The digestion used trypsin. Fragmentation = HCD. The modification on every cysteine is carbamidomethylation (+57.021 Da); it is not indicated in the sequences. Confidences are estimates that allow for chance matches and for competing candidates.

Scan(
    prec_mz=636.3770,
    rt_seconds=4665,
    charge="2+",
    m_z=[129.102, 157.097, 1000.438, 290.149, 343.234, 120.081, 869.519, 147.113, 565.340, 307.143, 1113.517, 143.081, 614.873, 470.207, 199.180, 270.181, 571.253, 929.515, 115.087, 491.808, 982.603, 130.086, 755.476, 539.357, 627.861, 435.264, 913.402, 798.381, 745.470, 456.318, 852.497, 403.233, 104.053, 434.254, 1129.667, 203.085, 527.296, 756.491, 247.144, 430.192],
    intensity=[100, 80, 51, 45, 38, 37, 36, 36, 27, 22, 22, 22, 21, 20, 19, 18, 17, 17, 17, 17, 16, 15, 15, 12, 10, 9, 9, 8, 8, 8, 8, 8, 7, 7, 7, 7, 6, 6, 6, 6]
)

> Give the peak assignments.
147.113 [y1 +K]; 343.234 [y3 +PV]; 456.318 [y4 +L]; 755.476 [y7 +GNK]; 869.519 [y8 +N]; 435.264 [y8 2+]; 982.603 [y9 +L]; 491.808 [y9 2+]; 1129.667 [y10 +F]; 565.340 [y10 2+]; 143.081 [b1 +[Carbamyl]-V]; 290.149 [b2 +F]; 403.233 [b3 +L]; 929.515 [b8]; 129.102 [y1-H2O]; 130.086 [y1-NH3]; 852.497 [y8-NH3]; 115.087 [a1]; 627.861 [p-NH3 2+]; 120.081 [Imm-F]

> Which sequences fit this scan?
[Carbamyl]-VFLNGNKLPVK 99%